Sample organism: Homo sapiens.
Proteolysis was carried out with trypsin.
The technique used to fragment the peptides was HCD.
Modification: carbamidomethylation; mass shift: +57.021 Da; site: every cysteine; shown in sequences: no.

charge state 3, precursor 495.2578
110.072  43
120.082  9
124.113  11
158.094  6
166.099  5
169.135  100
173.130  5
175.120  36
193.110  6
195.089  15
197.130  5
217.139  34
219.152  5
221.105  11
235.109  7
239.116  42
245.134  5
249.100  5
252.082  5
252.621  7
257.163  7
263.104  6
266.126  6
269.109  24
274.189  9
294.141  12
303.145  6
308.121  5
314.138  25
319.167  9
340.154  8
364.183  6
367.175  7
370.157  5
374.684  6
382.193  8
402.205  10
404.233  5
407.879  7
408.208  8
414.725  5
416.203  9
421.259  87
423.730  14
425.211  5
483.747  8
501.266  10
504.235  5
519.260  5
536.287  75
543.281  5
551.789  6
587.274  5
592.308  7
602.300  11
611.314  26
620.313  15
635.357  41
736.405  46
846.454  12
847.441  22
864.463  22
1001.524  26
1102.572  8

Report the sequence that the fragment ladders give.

Neutral precursor mass: 1482.752 Da, from m/z 495.2578 at charge 3+.

The y ions, taken from the C-terminus, build up from water plus a proton (19.018):
y1 175.120: +156.102 = R
y2 274.189: +99.069 = V
y3 421.259: +147.070 = F
y4 536.287: +115.028 = D
y5 635.357: +99.070 = V
y6 736.405: +101.048 = T
y7 864.463: +128.058 = Q
y8 1001.524: +137.061 = H
y9 1102.572: +101.048 = T
Delta mass, final y ion to intact peptide (MH+): 381.19 = residues left unassigned

b-ion ladder, read starting at the N-terminus, from a single proton (1.007):
b2 245.134: +244.127 = maybe F + P, or L/I + M; order not shown
b3 382.193: +137.059 = H

So far the sequence reads <gap 244.127>HTHQTVDFVR, with masses in place of the unread parts.

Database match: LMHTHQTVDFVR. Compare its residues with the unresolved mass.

Gap 244.127 -> LM (244.125)
The peptide's calculated mass is 1482.740 Da.

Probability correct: 99%
Peak labels: 110.072 Imm-H; 120.082 Imm-F; 158.094 y_1-NH3; 175.120 y_1; 217.139 a_2; 221.105 HT-H2O internal; 235.109 DF-CO internal; 239.116 HT internal; 245.134 b_2; 257.163 y_2-NH3; 263.104 DF internal; 266.126 HQ internal; 269.109 MH internal; 274.189 y_2; 364.183 b_3-H2O; 367.175 THQ internal; 370.157 MHT internal; 374.684 b_6++; 382.193 b_3; 404.233 y_3-NH3; 416.203 b_7-H2O++; 421.259 y_3; 423.730 y_7-H2O++; 425.211 b_7++; 501.266 y_8++; 504.235 HTHQ internal; 519.260 y_4-NH3; 536.287 y_4; 543.281 y_9-NH3++; 551.789 y_9++; 611.314 y_10-H2O++; 635.357 y_5; 736.405 y_6; 846.454 y_7-H2O; 847.441 y_7-NH3; 864.463 y_7; 1001.524 y_8; 1102.572 y_9